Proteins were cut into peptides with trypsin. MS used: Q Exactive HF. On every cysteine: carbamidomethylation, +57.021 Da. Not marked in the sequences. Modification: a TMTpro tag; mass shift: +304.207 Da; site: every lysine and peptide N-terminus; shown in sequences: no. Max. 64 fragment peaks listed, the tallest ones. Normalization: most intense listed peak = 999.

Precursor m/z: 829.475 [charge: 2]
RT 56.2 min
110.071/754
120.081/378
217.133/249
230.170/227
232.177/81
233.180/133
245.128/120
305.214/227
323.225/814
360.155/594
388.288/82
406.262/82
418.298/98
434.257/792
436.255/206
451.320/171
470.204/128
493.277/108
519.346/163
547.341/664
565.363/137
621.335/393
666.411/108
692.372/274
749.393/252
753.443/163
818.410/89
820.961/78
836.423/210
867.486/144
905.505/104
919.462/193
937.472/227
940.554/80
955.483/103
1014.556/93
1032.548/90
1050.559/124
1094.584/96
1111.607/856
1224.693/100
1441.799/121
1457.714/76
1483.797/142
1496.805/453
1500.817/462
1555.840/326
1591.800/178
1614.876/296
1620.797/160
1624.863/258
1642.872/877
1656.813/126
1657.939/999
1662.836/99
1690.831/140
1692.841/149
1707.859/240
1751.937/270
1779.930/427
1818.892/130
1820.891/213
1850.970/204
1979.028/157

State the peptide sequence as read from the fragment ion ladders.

Precursor neutral mass is 1656.935 Da (m/z 829.475, charge state 2+).

The y series is read from the C-terminus and starts from water plus a proton (19.018):
y1 451.320: +432.302 = K(+304.21)
y2 565.363: +114.043 = N
y3 666.411: +101.048 = T
y4 753.443: +87.032 = S
y5 867.486: +114.043 = N
y6 1014.556: +147.070 = F
y7 1111.607: +97.051 = P
y8 1224.693: +113.086 = L/I
Going from the last y ion to the whole peptide (MH+): 433.25 = E with the terminal +304.21

We read the b series from the N-terminus, starting from a proton (1.007):
b1 434.257: +433.250 = E with the terminal +304.21
b2 547.341: +113.084 = L/I
b? 905.505: +358.164 = residues left unassigned

It matches EIPFNSTNK, which is 1656.933 Da by calculation. The mass differences alone cannot distinguish L from I.

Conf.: 99%
Labelled peaks: prec = 1657.939 | y7 = 1111.607 | b1 = 434.257 | b2 = 547.341 | Imm-F = 120.081 | whole tag = 305.214 | y1 = 451.320 | y4 = 753.443 | a2 = 519.346 | y5 = 867.486 | y2 = 565.363 | y3 = 666.411 | b5 = 905.505 | y8 = 1224.693 | y7-NH3 = 1094.584 | y6 = 1014.556 | a1 = 406.262 | prec-NH3^2 = 820.961